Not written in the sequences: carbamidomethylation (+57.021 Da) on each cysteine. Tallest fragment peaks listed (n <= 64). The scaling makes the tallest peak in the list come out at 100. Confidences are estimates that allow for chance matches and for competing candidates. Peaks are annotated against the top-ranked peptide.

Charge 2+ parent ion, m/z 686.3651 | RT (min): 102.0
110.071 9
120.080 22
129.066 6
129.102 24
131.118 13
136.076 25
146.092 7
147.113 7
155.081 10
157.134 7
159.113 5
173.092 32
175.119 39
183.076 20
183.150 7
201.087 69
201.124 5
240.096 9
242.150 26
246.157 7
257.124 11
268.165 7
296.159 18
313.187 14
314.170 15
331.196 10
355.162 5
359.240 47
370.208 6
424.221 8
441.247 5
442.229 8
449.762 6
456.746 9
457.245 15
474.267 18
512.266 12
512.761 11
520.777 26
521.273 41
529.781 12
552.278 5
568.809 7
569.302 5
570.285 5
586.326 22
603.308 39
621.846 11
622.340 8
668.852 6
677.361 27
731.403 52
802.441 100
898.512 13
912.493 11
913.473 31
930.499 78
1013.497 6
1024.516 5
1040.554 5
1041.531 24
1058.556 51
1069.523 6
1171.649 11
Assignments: y1 at 175.119, y2 at 246.157, y3 at 359.240, y4 at 474.267, y5 at 603.308, y6 at 731.403, y7 at 802.441, y8 at 930.499, y9 at 1058.556, y9++ at 529.781, y10 at 1171.649, y10++ at 586.326, y11++ at 621.846, b2 at 201.087, b3 at 314.170, b4 at 442.229, b5 at 570.285, b9 at 1013.497, y8-H2O at 912.493, y8-NH3 at 913.473, y8-H2O++ at 456.746, y9-H2O at 1040.554, y9-NH3 at 1041.531, y9-H2O++ at 520.777, y9-NH3++ at 521.273, b2-H2O at 183.076, b3-H2O at 296.159, b4-H2O at 424.221, b5-H2O at 552.278, a2 at 173.092, parent-H2O++ at 677.361, internal-LQ at 242.150, internal-QQ at 257.124, internal-ALQ at 313.187, internal-LQQ at 370.208, internal-ALQQ at 441.247
What it could be:
1) EALQQAKEDLAR (99%)
Modified residues: none; Elemental formula: C57H98N18O21; Backbone bonds with an ion: 11 of 11; From protein: Keratin, type II cytoskeletal 2 epidermal (KRT2, P35908); Protein positions: 447-458; Taxon: Homo sapiens; Cleavage: one end was not made by the enzyme

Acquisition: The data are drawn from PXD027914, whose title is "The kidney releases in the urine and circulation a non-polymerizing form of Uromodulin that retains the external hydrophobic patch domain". Biological source: Homo sapiens. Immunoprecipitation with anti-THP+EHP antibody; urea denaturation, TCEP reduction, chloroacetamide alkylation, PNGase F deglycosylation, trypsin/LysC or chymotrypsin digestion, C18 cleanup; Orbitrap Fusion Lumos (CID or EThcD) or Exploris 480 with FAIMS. The digestion used trypsin. Which fragmentation method? HCD.